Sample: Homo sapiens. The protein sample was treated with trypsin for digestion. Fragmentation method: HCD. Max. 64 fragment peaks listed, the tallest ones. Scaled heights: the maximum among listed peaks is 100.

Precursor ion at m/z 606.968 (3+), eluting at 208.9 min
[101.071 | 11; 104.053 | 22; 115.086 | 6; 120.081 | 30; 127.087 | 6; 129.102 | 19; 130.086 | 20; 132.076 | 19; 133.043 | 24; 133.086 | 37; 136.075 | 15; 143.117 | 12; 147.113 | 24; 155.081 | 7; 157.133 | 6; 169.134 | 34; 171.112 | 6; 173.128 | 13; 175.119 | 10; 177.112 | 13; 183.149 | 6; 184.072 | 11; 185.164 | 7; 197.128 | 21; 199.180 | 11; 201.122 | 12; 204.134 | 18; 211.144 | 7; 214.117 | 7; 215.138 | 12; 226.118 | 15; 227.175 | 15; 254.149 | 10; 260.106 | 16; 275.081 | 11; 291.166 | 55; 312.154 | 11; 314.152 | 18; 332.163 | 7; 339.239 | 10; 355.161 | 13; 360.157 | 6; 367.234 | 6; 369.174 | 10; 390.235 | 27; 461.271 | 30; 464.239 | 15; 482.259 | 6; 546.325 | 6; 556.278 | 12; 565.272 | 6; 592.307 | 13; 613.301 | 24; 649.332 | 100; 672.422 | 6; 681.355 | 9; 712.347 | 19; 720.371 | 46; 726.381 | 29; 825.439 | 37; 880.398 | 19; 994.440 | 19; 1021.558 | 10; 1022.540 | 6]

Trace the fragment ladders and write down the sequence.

Precursor at m/z 606.968 and 3+, hence neutral mass 1817.882 Da.

Reading the y ions from the C-terminus, with water plus a proton (19.018) as the start:
y1 147.113: +128.095 = K
y2 204.134: +57.021 = G
y3 291.166: +87.032 = S
y4 390.235: +99.069 = V
y5 461.271: +71.036 = A
y6 592.307: +131.036 = M
y7 649.332: +57.025 = G
y8 720.371: +71.039 = A
y9 880.398: +160.027 = C(+57.02)
y10 994.440: +114.042 = N
Gap from the last y ion to MH+: 824.45 = a gap, not read here

b ladder, read from the N-terminal end, beginning with a proton (1.007):
b2 171.112: +170.105 = a gap (could be A + V, or G + L/I, in either order)
b4 367.234: +196.122 = a gap (could be P + V, in either order)
b5 482.259: +115.025 = D
b6 613.301: +131.042 = M
b7 726.381: +113.080 = L/I

Joining the ladders at b 726.381 and y 994.440: 99.08 = V

Reading, N- to C-terminus: [170.105 Da][196.122 Da]DMLVNC[+57.0215]AGMAVSGK (unresolved stretches are given as masses). L is written for L/I.

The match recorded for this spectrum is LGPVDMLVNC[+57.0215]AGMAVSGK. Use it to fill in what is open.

170.105 = LG (calculated 170.106)
196.122 = PV (calculated 196.121)
Its calculated mass is 1817.884 Da, and the precursor gives 1817.882.

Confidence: firm
Peak identities: {"y1": 147.11, "y2": 204.13, "y3": 291.17, "y4": 390.24, "y5": 461.27, "y6": 592.31, "y7": 649.33, "y8": 720.37, "y9": 880.40, "y10": 994.44, "b2": 171.11, "b4": 367.23, "b5": 482.26, "b6": 613.30, "b7": 726.38, "y1-H2O": 129.10, "y1-NH3": 130.09, "a2": 143.12, "a4": 339.24, "internal GP-CO": 127.09, "internal GP": 155.08, "internal PV-CO": 169.13, "internal PV": 197.13, "internal VN": 214.12, "internal GPV": 254.15, "internal AGM": 260.11, "internal NC[+57.0215]": 275.08, "internal PVD": 312.15, "internal DML": 360.16, "internal GPVD": 369.17, "internal PVDML": 556.28, "immonium M": 104.05, "immonium C(cam)": 133.04}